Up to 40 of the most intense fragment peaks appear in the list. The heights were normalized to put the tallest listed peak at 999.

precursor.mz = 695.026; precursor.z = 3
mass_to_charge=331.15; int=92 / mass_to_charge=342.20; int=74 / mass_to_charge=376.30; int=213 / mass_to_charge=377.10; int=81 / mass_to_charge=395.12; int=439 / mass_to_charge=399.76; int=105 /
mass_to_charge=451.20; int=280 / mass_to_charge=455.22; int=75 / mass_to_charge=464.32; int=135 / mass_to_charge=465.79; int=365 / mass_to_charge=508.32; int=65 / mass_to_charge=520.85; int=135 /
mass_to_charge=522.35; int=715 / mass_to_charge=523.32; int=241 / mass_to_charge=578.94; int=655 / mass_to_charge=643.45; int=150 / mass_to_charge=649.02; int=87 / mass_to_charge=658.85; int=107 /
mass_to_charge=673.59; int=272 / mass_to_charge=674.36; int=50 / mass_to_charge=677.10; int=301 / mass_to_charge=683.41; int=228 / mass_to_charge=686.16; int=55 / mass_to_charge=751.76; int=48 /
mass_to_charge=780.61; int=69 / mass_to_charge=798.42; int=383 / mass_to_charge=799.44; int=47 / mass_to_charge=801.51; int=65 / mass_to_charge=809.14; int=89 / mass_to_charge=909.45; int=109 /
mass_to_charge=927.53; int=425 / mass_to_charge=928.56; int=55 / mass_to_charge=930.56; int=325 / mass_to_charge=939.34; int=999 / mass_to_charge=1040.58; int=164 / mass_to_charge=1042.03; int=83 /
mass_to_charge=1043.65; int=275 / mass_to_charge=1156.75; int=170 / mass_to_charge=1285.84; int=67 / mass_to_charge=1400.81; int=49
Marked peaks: y1 = 376.30, y3 = 683.41, y3²⁺ = 342.20, y4 = 798.42, y4²⁺ = 399.76, y5 = 927.53, y5²⁺ = 464.32, y6 = 1040.58, y6²⁺ = 520.85, b4 = 673.59, b5 = 801.51, b6 = 930.56, b6²⁺ = 465.79, b7 = 1043.65, b7²⁺ = 522.35, b8 = 1156.75, b8²⁺ = 578.94, b9 = 1285.84, b9²⁺ = 643.45, b10 = 1400.81, y5-H2O = 909.45, y4 13C = 799.44, y5 13C = 928.56
Candidate peptides:
* [TMT6plex]-IC[Carbamidomethyl]AVQEIIEDC[Carbamidomethyl]M[Oxidation]K[TMT6plex], probability 0.99
Elemental formula: C82[13C]8H153N19[15N]2O28S3 | Monoisotopic mass: 2082.0565 Da | Intensity explained: 62% | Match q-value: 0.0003 | Protein: BAG family molecular chaperone regulator 5 (BAG5, Q9UL15) | Residues: 156-168 | Organism: Homo sapiens

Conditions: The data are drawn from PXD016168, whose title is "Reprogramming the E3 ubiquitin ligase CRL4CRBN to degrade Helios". Sampled organism(s): Homo sapiens. Sample conditions: run type: fraction series; strain: Jurkat; material: cells; health: T-cell acute lymphoblastic leukemia cell line; time: 4 hours; tmt channels: vehicle (DMSO) x3, ALV1 1 µM, ALV2 1 µM; fraction: 13. enzyme=trypsin. Measured on Orbitrap Fusion Lumos (CID). Expect fragment mass errors of up to 0.5 m/z.